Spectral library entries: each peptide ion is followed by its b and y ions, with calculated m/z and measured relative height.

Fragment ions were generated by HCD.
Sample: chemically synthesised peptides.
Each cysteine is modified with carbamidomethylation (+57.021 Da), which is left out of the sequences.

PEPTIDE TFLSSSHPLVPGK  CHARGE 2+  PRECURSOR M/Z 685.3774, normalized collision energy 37
<peaks>
m/z 147.113, I 130, ion y1
m/z 204.134, I 269, ion y2
m/z 249.123, I 384, ion b2
m/z 301.187, I 1000, ion y3
m/z 362.207, I 47, ion b3
m/z 374.229, I 10, ion y7(2+)
m/z 400.255, I 60, ion y4
m/z 449.239, I 19, ion b4
m/z 504.777, I 19, ion y10(2+)
m/z 513.340, I 6, ion y5
m/z 561.319, I 10, ion y11(2+)
m/z 610.392, I 150, ion y6
m/z 623.304, I 8, ion b6
m/z 747.451, I 23, ion y7
m/z 760.362, I 85, ion b7
m/z 834.483, I 16, ion y8
m/z 857.415, I 33, ion b8
m/z 921.515, I 27, ion y9
m/z 970.499, I 92, ion b9
m/z 1008.547, I 80, ion y10
m/z 1069.568, I 71, ion b10
m/z 1121.631, I 63, ion y11
</peaks>

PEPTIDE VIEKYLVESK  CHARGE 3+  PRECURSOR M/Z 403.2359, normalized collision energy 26
<peaks>
m/z 147.113, I 336, ion y1
m/z 213.160, I 198, ion b2
m/z 231.632, I 33, ion y4(2+)
m/z 234.145, I 385, ion y2
m/z 342.202, I 23, ion b3
m/z 363.187, I 219, ion y3
m/z 433.753, I 253, ion y7(2+)
m/z 462.256, I 347, ion y4
m/z 498.274, I 503, ion y8(2+)
m/z 554.816, I 1000, ion y9(2+)
m/z 575.340, I 267, ion y5
m/z 633.361, I 107, ion b5
m/z 738.403, I 484, ion y6
m/z 746.445, I 77, ion b6
m/z 866.498, I 192, ion y7
m/z 995.541, I 56, ion y8
</peaks>

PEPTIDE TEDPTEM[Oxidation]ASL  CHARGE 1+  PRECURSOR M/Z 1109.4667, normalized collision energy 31
<peaks>
m/z 231.098, I 133, ion b2
m/z 346.124, I 543, ion b3
m/z 437.206, I 247, ion y4
m/z 443.177, I 381, ion b4
m/z 544.225, I 120, ion b5
m/z 673.268, I 723, ion b6
m/z 764.349, I 1000, ion y7
m/z 820.303, I 493, ion b7
m/z 891.340, I 442, ion b8
m/z 978.372, I 121, ion b9
</peaks>

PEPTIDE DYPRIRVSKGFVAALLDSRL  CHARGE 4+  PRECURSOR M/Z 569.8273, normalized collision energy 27
<peaks>
m/z 132.102, I 68, ion y1
m/z 288.203, I 12, ion y2
m/z 302.177, I 157, ion y5(2+)
m/z 358.719, I 127, ion y6(2+)
m/z 375.235, I 388, ion y3
m/z 394.237, I 23, ion y7(2+)
m/z 440.579, I 10, ion b11(3+)
m/z 473.602, I 81, ion b12(3+)
m/z 490.262, I 954, ion y4
m/z 492.624, I 11, ion y14(3+)
m/z 494.272, I 9, ion b8(2+)
m/z 497.281, I 163, ion b13(3+)
m/z 520.960, I 420, ion b14(3+)
m/z 558.320, I 23, ion b9(2+)
m/z 558.654, I 356, ion b15(3+)
m/z 586.830, I 13, ion b10(2+)
m/z 596.349, I 53, ion b16(3+)
m/z 603.346, I 1000, ion y5
m/z 634.691, I 80, ion b17(3+)
m/z 660.365, I 71, ion b11(2+)
m/z 709.899, I 163, ion b12(2+)
m/z 716.430, I 345, ion y6
m/z 745.417, I 265, ion b13(2+)
m/z 780.936, I 645, ion b14(2+)
m/z 787.467, I 210, ion y7
m/z 837.478, I 495, ion b15(2+)
m/z 858.504, I 123, ion y8
</peaks>

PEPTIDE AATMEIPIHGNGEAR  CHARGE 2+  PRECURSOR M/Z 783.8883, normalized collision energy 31
<peaks>
m/z 143.081, I 9, ion b2
m/z 175.119, I 29, ion y1
m/z 244.129, I 84, ion b3
m/z 246.156, I 70, ion y2
m/z 370.675, I 47, ion y7(2+)
m/z 375.170, I 39, ion b4
m/z 432.220, I 9, ion y4
m/z 475.744, I 119, ion y9(2+)
m/z 504.212, I 195, ion b5
m/z 532.286, I 69, ion y10(2+)
m/z 546.263, I 26, ion y5
m/z 603.284, I 110, ion y6
m/z 617.296, I 46, ion b6
m/z 662.327, I 33, ion y12(2+)
m/z 712.851, I 60, ion y13(2+)
m/z 714.349, I 9, ion b7
m/z 740.343, I 124, ion y7
m/z 748.370, I 9, ion y14(2+)
m/z 853.427, I 34, ion y8
m/z 950.480, I 1000, ion y9
m/z 1063.564, I 104, ion y10
m/z 1192.607, I 66, ion y11
m/z 1323.647, I 14, ion y12
</peaks>